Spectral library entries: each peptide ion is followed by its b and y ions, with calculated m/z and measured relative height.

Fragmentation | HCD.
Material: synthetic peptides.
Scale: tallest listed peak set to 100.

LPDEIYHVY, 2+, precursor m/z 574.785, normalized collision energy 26
182.0812 3 y1
211.1441 5 b2
281.1496 6 y2
326.1711 2 b3
418.2085 4 y3
434.7136 16 b7++
455.2137 4 b4
469.7163 1 y7++
484.2478 12 b8++
518.2427 100 y8++
568.2977 2 b5
581.2719 6 y4
694.3559 4 y5
731.3610 2 b6
823.3985 4 y6
868.4199 8 b7
938.4254 14 y7
967.4883 1 b8
1035.4781 11 y8

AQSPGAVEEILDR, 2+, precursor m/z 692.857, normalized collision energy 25
175.1190 4 y1
200.1030 49 b2
287.1350 35 b3
290.1459 4 y2
384.1878 1 b4
403.2299 5 y3
437.2375 1 y7++
441.2092 1 b5
472.7560 1 y8++
501.2667 1 y9++
512.2463 3 b6
516.3140 3 y4
549.7931 100 y10++
593.3091 82 y11++
611.3148 3 b7
645.3566 5 y5
657.3384 1 y12++
740.3574 1 b8
774.3992 12 y6
869.4000 1 b9
873.4677 11 y7
944.5048 4 y8
982.4840 1 b10
1001.5262 7 y9
1095.5681 1 b11
1098.5790 45 y10
1185.6110 32 y11
1210.5950 1 b12

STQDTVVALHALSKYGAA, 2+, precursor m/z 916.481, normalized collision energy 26
161.0921 9 y2
189.0870 5 b2
218.1135 4 y3
317.1456 5 b3
381.1768 27 y4
432.1725 22 b4
509.2718 25 y5
533.2202 38 b5
596.3038 62 y6
600.8404 6 y12++
632.2886 41 b6
650.3746 7 y13++
700.8984 32 y14++
709.3879 35 y7
726.3963 18 b14++
731.3570 28 b7
758.4119 12 y15++
780.4250 47 y8
802.3941 22 b8
807.9279 100 b15++
822.4412 40 y16++
836.4387 61 b16++
871.9572 98 b17++
872.9650 6 y17++
915.4782 25 b9
917.4839 97 y9
1030.5680 42 y10
1052.5371 34 b10
1101.6051 86 y11
1123.5742 34 b11
1200.6736 76 y12
1236.6583 49 b12
1299.7419 19 y13
1323.6903 22 b13
1400.7897 9 y14
1451.7853 22 b14

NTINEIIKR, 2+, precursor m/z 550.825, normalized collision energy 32
175.1190 16 y1
216.0979 37 b2
303.2139 7 y2
329.1819 7 b3
329.7159 1 y5++
386.7374 7 y6++
416.2980 12 y3
443.2249 1 b4
443.2794 16 y7++
493.8033 12 y8++
529.3820 18 y4
572.2675 3 b5
658.4246 19 y5
685.3515 1 b6
772.4676 100 y6
885.5516 53 y7
986.5993 3 y8

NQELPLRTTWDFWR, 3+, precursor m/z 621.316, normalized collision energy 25
175.1190 1 y1
243.1088 28 b2
312.1505 1 y4++
361.1983 1 y2
372.1514 16 b3
405.1901 1 y5++
426.2403 1 b7++
455.7140 1 y6++
476.7642 1 b8++
485.2354 4 b4
508.2667 8 y3
527.2880 1 b9++
582.2882 1 b5
584.2883 3 y8++
623.2936 5 y4
640.8304 3 y9++
677.8411 1 b11++
689.3568 100 y10++
745.8988 56 y11++
809.3729 7 y5
810.4201 95 y12++
874.4493 3 y13++
910.4206 1 y6
952.5211 1 b8
1011.4683 1 y7
1053.5687 1 b9